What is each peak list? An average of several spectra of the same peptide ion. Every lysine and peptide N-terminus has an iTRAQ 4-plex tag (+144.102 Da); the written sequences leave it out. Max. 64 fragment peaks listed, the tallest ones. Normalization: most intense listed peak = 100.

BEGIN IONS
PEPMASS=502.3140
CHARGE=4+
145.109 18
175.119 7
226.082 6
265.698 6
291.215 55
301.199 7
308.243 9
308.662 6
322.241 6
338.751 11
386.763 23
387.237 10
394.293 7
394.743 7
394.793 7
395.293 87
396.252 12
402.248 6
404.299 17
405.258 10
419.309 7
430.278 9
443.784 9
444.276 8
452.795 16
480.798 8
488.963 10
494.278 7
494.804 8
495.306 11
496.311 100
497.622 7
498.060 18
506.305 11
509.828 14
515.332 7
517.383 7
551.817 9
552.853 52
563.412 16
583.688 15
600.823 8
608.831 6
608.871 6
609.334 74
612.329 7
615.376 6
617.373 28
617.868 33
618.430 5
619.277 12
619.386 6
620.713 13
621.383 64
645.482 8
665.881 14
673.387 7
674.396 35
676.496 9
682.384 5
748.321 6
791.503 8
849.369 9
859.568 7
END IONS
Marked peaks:
  291.22 y1 +K
  563.41 y2 +K
  676.50 y3 +L
  338.75 y3(2+)
  395.29 y4(2+) +I
  509.83 y6(2+) +ND
  617.87 y8(2+) +SE
  682.38 y9(2+) +E
  583.69 y11(3+) +KI
  265.70 b2(2+) +LK
  322.24 b3(2+) +I
  386.76 b4(2+) +E
  430.28 b5(2+) +S
  494.80 b6(2+) +E
  551.82 b7(2+) +N
  609.33 b8(2+) +D
  665.88 b9(2+) +I
  673.39 y9-H2O(2+)
  600.82 b8-NH3(2+)
  498.06 precursor-NH3(4+)
  515.33 int. KIE
  145.11 cleaved tag
Sequences that fit:
  LKIESENDILKK, 99%
Mods: only the fixed ones
Calculated monoisotopic mass: 2005.2270 Da
Matched intensity: 44%
Stretches of unproven order: none

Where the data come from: Taxon: Plasmodium falciparum. MS2 fragmentation method: HCD.